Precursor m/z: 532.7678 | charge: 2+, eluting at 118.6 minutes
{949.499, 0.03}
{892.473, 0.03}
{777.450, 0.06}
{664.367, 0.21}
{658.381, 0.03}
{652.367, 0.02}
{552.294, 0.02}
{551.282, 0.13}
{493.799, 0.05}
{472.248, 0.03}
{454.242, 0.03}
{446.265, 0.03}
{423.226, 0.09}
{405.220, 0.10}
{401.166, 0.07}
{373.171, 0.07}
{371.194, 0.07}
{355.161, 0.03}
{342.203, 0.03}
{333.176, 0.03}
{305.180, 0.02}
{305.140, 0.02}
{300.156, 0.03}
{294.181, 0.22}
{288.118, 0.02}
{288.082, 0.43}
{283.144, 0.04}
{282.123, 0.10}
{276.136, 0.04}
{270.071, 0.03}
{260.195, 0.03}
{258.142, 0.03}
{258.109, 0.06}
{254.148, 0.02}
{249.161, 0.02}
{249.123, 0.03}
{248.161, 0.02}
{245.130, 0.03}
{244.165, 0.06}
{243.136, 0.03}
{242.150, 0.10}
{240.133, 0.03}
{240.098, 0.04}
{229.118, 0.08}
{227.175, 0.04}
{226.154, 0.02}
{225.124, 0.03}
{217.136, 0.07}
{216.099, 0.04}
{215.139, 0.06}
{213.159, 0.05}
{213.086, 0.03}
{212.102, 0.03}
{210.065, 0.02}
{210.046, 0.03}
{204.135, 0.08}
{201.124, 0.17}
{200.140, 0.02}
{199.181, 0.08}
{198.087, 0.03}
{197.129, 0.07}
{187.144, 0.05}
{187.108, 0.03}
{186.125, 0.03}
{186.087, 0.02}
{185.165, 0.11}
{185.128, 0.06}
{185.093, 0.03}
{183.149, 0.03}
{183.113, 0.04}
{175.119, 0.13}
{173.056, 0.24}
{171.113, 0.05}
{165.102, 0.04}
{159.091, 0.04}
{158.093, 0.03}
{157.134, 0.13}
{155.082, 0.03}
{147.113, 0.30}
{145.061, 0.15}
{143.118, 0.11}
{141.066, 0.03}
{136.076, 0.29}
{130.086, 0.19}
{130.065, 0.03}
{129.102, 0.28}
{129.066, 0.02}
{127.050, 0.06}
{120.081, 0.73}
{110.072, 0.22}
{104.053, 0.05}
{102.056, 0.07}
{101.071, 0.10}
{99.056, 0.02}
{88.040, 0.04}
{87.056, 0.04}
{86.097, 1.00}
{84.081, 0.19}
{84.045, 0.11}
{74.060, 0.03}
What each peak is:
immonium E-H2O 84.05
immonium K-NH3 84.08
immonium L/I 86.10
a1 88.04
immonium Q 101.07
immonium E 102.06
immonium F 120.08
y1-H2O 129.10
y1-NH3 130.09
a2 145.06
y1 147.11
b2 173.06
int(LL-CO) 199.18
int(DL-CO) 201.12
int(LL) 227.18
int(DL) 229.12
int(QE-H2O) 240.10
int(LQ) 242.15
int(QE) 258.11
b3-H2O 270.07
b3 288.08
y2 294.18
int(DLL) 342.20
int(LQE) 371.19
a4 373.17
b4 401.17
y3 423.23
y4 551.28
y5 664.37
y6 777.45
y7 892.47
y8 949.50
Best candidate: N[Deamidated]GDLLQEFK (confidence 99%)
Modifications: deamidation on N1 | Elemental formula: C47H73N11O17 | Theoretical neutral mass: 1063.5186 Da | Backbone bonds with an ion: 8 of 8 | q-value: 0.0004 | Measured neutral mass: 1063.521 Da | Residues the ladder does not order: none

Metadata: Species in the dataset: Caenorhabditis elegans and Homo sapiens. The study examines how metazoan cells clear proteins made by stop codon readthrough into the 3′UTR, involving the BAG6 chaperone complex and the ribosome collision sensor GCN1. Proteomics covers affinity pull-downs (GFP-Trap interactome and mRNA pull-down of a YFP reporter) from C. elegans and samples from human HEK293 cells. The protease used was trypsin. Precursors were fragmented using HCD; instrument: Q Exactive HF.